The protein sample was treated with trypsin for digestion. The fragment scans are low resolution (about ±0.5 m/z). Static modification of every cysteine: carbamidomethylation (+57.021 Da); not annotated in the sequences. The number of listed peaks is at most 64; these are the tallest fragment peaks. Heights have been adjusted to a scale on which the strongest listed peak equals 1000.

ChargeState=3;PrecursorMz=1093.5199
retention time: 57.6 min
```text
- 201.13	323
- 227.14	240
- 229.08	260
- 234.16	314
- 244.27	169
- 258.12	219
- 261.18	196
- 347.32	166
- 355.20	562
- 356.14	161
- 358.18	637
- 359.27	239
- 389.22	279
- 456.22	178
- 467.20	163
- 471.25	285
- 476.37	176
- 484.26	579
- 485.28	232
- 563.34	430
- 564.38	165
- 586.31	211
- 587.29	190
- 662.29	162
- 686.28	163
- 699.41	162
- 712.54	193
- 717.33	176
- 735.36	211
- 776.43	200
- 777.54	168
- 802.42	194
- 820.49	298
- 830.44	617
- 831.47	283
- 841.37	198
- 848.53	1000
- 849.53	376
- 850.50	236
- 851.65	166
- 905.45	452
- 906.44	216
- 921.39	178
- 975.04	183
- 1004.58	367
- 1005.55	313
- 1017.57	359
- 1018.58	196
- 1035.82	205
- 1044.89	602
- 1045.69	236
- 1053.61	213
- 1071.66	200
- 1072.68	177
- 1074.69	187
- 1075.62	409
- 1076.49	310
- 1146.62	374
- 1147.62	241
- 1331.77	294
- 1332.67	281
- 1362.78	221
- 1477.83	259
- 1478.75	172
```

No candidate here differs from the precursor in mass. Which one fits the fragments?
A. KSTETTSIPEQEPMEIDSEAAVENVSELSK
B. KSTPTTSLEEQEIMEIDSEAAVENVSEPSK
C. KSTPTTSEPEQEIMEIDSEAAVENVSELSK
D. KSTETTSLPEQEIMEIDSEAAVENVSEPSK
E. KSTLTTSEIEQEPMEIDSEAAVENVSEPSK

The answer is KSTETTSIPEQEPMEIDSEAAVENVSELSK, option A. Count the b and y ions that match: 16 for A, 4 for B, 14 for C, 5 for D and 3 for E.

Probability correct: 0.99
Annotated peaks: 234.16 y2, 347.32 y3, 476.37 y4, 563.34 y5, 564.38 y5+i, 662.29 y6, 717.33 b7-H2O, 735.36 b7, 776.43 y7, 820.49 a8, 830.44 b8-H2O, 848.53 b8, 849.53 b8+i, 905.45 y8, 906.44 y8+i, 1004.58 y9, 1074.69 b10, 1075.62 y10, 1076.49 y10+i, 1146.62 y11, 1147.62 y11+i, 1331.77 b12, 1332.67 b12+i, 1362.78 y13, 1477.83 y14, 1478.75 y14+i